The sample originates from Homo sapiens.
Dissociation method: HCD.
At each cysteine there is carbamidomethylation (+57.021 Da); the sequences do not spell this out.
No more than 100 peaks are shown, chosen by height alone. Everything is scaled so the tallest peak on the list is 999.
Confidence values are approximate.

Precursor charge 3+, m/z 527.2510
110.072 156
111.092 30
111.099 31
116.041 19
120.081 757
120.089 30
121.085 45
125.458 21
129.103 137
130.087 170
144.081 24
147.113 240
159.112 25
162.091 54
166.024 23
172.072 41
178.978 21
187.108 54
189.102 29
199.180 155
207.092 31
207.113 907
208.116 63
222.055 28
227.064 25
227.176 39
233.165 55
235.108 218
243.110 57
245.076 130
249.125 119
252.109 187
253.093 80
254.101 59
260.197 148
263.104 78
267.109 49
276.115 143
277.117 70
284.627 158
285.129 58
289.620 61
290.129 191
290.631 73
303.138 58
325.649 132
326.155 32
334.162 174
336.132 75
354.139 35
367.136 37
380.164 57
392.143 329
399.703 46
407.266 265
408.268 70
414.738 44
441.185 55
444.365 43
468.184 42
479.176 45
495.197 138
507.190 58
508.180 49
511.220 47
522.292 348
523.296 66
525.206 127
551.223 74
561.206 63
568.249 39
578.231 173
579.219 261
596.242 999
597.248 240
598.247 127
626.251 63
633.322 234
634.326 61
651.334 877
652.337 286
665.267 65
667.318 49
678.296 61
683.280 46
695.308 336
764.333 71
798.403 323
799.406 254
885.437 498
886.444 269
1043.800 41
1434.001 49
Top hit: TDHNGAVSFEDFIK - near certain, 99%
PTMs: none | Elemental formula: C70H102N18O24 | Theoretical neutral mass: 1578.7314 Da | Explained intensity: 81% | Protein: Kv channel-interacting protein 4 (KCNIP4, Q6PIL6) | Order not shown by the fragments: T1-H3
Peak identities:
| m/z | ion |
|---|---|
| 110.072 | immonium H |
| 120.081 | immonium F |
| 121.085 | immonium F iso1 |
| 129.103 | y1-18 |
| 130.087 | y1-17 |
| 147.113 | y1 |
| 159.112 | VS-28 internal |
| 172.072 | NG internal |
| 187.108 | VS internal |
| 207.113 | SF-28 internal |
| 208.116 | SF-28 internal iso1 |
| 227.064 | ED-18 internal |
| 235.108 | SF internal |
| 243.110 | NGA internal |
| 245.076 | ED internal |
| 249.125 | FE-28 internal |
| 252.109 | HN internal |
| 253.093 | DH internal |
| 254.101 | b5-18^2 |
| 260.197 | y2 |
| 263.104 | b5^2 |
| 277.117 | FE internal |
| 289.620 | b6-18^2 |
| 336.132 | b3-18 |
| 354.139 | b3 |
| 367.136 | DHN internal |
| 380.164 | HNGA internal |
| 392.143 | FED internal |
| 399.703 | y6^2 |
| 407.266 | y3 |
| 408.268 | y3 iso1 |
| 468.184 | b4 |
| 479.176 | SFED internal |
| 507.190 | b5-18 |
| 508.180 | b5-17 |
| 522.292 | y4 |
| 523.296 | y4 iso1 |
| 525.206 | b5 |
| 568.249 | a6 |
| 578.231 | b6-18 |
| 579.219 | b6-17 |
| 596.242 | b6 |
| 597.248 | b6 iso1 |
| 598.247 | b6 iso2 |
| 633.322 | y5-18 |
| 634.326 | y5-18 iso1 |
| 651.334 | y5 |
| 652.337 | y5 iso1 |
| 667.318 | a7 |
| 695.308 | b7 |
| 764.333 | b8-18 |
| 798.403 | y6 |
| 799.406 | y6 iso1 |
| 885.437 | y7 |
| 886.444 | y7 iso1 |